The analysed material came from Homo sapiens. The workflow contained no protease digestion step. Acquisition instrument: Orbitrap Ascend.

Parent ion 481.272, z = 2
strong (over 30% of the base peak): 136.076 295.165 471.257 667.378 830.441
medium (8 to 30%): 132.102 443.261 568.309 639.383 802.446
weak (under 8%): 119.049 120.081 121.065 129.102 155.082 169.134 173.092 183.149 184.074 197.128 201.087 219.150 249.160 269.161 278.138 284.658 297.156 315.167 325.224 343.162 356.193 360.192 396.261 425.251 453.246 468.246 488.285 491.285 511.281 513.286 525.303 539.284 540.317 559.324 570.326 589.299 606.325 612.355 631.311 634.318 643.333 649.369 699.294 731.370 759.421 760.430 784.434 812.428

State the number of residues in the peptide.
Length: 9 residues.

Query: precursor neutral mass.
The calculation (m/z − 1.00728) × 2 returns 960.529 Da.

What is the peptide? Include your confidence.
{"KADGVPVYL": "very high"}

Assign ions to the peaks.
132.102	y1
295.165	y2
491.285	y4
315.167	b3
471.257	b5
568.309	b6
284.658	b6(2+)
667.378	b7
830.441	b8
297.156	b3-H2O
453.246	b5-H2O
649.369	b7-H2O
812.428	b8-H2O
443.261	a5
540.317	a6
639.383	a7
802.446	a8
169.134	int. VP-CO
197.128	int. VP
343.162	int. ADGV
360.192	int. PVY
136.076	imm(Y)

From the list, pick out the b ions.
b3, b5, b6, b7 and b8.